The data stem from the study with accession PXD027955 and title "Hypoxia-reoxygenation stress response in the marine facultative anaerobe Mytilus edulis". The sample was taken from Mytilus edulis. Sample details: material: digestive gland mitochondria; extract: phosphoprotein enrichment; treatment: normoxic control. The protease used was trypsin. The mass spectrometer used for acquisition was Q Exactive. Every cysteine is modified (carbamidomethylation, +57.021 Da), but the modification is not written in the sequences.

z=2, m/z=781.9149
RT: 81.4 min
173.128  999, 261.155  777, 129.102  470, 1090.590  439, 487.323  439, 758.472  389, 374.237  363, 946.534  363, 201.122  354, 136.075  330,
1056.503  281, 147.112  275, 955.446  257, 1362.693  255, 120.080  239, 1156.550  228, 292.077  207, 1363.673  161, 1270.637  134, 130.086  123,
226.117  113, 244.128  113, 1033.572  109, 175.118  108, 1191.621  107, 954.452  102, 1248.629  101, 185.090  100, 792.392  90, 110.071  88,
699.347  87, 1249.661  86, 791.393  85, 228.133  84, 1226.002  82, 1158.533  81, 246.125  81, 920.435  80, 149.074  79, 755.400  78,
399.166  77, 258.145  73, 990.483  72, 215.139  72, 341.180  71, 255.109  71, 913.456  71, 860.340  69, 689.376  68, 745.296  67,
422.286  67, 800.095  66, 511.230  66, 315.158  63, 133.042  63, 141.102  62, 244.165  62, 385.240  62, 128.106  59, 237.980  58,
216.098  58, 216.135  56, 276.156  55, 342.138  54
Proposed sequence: SLGGGTGSGMGTLLINK (99%)
Modifications: none
Calculated mass: 1561.8134 Da
Explained intensity: 56%
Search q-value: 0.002
Neutral mass: 1561.815 Da
Interpreted peaks: 129.102: y1-H2O, 130.086: y1-NH3, 147.112: y1, 173.128: a2, 201.122: b2, 215.139: int(TL), 216.098: int(GGT), 228.133: int(IN), 244.128: y2-NH3, 258.145: b3, 261.155: y2, 374.237: y3, 385.240: int(GTLL), 487.323: y4, 758.472: y7, 946.534: y9, 1033.572: y10, 1090.590: y11, 1191.621: y12, 1362.693: y15